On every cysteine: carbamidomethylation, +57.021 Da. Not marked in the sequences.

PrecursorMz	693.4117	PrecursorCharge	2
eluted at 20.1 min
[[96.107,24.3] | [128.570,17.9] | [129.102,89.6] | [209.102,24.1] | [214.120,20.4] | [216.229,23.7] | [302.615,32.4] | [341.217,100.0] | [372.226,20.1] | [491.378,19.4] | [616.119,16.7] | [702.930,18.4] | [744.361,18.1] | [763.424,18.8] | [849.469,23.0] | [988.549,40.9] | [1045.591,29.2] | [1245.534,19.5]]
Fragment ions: 341.217: y3+ +PPK, 763.424: y7+, 988.549: y9+ +PQ, 849.469: b8+, 1045.591: b10+ +PV, 129.102: y1-H2O+
Peptide call: GIVKPQPEPVPPK
How sure: good, 90%
Modifications: none
Chemical formula: C65H108N16O17
Matched intensity: 54%
Bond coverage: 4 of 12
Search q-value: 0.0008
Precursor neutral mass: 1384.809 Da
Stretches of unproven order: G1-K4, P5-Q6, P7-E8, P9-V10, P11-K13

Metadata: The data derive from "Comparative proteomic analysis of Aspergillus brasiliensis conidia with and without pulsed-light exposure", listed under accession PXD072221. This one is from Aspergillus brasiliensis CBS 101740. Sample conditions: strain: CBS 101740; material: conidia; treatment: untreated control; dose: 0 J/cm2. Digestion enzyme: trypsin. Recorded on Q Exactive HF.